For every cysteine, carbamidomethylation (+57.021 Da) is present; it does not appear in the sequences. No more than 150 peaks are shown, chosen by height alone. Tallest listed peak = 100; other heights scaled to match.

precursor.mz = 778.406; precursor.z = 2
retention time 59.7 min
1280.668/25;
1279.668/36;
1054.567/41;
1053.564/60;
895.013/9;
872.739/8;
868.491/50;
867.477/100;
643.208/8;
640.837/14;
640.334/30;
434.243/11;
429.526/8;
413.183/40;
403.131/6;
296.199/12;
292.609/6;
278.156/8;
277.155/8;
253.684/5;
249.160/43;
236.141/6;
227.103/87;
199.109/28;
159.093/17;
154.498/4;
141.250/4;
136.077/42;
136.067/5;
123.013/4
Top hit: IYPEWPVVFFMK (confidence 90%)
Modified residues: none
From protein: Alpha-1,4-N-acetylglucosaminyltransferase (A4GNT, Q9UNA3)
Species: Homo sapiens
Order not shown by the fragments: I1-Y2, P3-E4, P6-F10, M11-K12
Marked peaks:
136.077 imm(Y)
159.093 imm(W)
199.109 internal PE-CO
227.103 internal PE
249.160 a2
277.155 b2
278.156 y2
296.199 internal PVV
413.183 internal PEW
434.243 y7 2+
640.334 y10 2+
640.837 y10 2+ isotope
867.477 y7
1053.564 y8
1054.567 y8 isotope
1279.668 y10
1280.668 y10 isotope

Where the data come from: The sample originates from Homo sapiens. The enzyme used for digestion was trypsin. Peptides were fragmented with HCD.